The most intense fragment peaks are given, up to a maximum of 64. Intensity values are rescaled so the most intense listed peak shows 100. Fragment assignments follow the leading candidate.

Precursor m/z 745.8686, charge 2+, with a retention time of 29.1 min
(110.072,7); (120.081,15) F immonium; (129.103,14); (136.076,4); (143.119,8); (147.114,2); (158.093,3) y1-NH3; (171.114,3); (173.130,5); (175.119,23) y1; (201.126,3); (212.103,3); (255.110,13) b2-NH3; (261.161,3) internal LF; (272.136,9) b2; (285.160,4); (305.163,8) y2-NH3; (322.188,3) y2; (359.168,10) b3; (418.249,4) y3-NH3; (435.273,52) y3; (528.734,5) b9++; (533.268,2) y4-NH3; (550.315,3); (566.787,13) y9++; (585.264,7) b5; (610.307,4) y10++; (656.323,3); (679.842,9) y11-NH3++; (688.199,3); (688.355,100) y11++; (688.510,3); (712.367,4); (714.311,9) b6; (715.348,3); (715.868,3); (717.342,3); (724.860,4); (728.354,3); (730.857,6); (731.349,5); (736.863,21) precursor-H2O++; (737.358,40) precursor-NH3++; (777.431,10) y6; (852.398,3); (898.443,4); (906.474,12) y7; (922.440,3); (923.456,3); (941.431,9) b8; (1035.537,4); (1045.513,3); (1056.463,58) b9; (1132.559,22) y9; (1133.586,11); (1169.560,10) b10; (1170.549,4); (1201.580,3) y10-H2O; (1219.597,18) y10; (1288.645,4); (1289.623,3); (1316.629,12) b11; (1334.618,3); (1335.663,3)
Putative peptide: DRSPEENLDLFR
Confidence: 99%
Calculated monoisotopic mass: 1489.7161 Da | Backbone bonds with an ion: 9 of 11 | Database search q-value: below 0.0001 | Protein: Glutamine--tRNA ligase (glnS, A0A4P6I5M8) | Position in protein: 158-169 | Order not shown by the fragments: P4-E5, N7-L8

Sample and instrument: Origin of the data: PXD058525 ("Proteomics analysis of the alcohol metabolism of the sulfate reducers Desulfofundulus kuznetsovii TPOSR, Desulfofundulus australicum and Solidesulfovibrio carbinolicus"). Sample details: material: cells; genotype: wild type; treatment: electron donor: methanol; dose: 20 mM; medium: sulfate basal medium with cobalt and vitamin B12; time: mid-exponential phase. The peptides result from digestion with trypsin. The instrument in this experiment was Orbitrap Exploris 480; ions were fragmented by HCD.